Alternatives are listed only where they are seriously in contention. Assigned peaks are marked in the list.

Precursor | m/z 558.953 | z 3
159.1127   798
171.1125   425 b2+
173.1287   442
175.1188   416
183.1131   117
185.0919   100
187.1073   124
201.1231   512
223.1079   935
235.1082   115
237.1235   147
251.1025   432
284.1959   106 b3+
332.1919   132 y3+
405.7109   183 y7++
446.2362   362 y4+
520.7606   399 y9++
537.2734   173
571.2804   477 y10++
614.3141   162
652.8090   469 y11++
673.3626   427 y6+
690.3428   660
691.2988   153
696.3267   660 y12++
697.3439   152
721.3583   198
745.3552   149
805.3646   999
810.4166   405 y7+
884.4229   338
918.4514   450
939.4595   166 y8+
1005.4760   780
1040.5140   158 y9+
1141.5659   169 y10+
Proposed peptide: GLISYTTEHNLNGQK
P(correct): 0.99
Modifications: none
Calculated monoisotopic mass: 1673.8373 Da
Intensity explained: 35%
Protein match: Probable ferredoxin (PA1551, Q9I3G6)
Residues: 316-330
Organism: Pseudomonas aeruginosa
Observed mass: 1673.837 Da
Order taken from the database: G1-L2, N10-L11, G13-K15
Probable second peptide in the scan: ISIDGVETER/2 at m/z 559.79, with y1+ at 175.12, b2+ at 201.12, y6+ at 690.34, y7+ at 805.36, y8+ at 918.45, y9+ at 1005.48

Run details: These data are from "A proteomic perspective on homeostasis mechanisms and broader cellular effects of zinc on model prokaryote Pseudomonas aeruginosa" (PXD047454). The analysed material came from Pseudomonas aeruginosa PAO1. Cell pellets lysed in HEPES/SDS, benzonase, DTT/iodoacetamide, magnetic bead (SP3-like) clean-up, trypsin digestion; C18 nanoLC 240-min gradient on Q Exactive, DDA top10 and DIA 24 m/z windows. Sample details: material: cells; medium: M9 minimal medium; time: 16 h (mid-log phase). Digest: trypsin. Data acquired on Q Exactive.